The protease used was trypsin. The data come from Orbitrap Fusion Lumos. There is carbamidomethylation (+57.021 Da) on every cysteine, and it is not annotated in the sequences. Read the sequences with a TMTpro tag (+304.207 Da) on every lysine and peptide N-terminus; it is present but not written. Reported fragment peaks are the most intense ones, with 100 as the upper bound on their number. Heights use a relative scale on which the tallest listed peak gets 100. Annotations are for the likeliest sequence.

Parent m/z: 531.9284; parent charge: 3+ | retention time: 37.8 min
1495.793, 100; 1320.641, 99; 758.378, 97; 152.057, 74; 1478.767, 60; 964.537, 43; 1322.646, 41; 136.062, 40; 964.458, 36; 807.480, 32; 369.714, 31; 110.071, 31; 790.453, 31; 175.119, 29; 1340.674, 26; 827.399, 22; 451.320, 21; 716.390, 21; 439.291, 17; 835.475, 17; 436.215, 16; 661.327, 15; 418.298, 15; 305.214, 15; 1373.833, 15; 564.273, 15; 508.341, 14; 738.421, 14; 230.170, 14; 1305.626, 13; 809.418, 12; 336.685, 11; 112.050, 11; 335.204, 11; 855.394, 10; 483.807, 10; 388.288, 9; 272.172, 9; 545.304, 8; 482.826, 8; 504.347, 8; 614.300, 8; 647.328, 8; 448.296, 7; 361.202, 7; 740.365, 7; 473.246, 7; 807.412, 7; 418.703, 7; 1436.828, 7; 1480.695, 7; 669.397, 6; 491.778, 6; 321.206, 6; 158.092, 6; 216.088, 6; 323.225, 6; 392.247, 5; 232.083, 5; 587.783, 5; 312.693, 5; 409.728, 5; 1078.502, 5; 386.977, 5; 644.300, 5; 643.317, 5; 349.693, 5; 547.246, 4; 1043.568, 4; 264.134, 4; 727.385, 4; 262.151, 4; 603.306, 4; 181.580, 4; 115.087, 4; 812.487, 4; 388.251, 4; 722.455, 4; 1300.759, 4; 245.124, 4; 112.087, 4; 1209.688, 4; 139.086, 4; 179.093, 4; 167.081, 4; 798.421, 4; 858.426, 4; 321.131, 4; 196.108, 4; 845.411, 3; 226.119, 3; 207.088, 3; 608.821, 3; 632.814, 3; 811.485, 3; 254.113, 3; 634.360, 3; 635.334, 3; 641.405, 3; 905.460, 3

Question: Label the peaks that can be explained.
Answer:
175.119 y1
262.151 y2
436.215 y4
564.273 y5
661.327 y6
758.378 y7
418.298 b1
669.397 b3
335.204 b3^2
418.703 b4^2
158.092 y1-17
245.124 y2-17
547.246 y5-17
643.317 y6-18
644.300 y6-17
740.365 y7-18
827.399 y8-98
964.458 y9-98
1078.502 y10-98
738.421 b4-98
369.714 b4-98^2
835.475 b5-98
614.300 b8-18^2
504.347 a2
641.405 a3
110.071 imm(H)
112.087 imm(R-17)
305.214 tag ion

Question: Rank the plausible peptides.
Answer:
#1 LNHS(ph)PPQSSSR - 99%

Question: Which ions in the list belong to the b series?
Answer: b1, b3 and b4.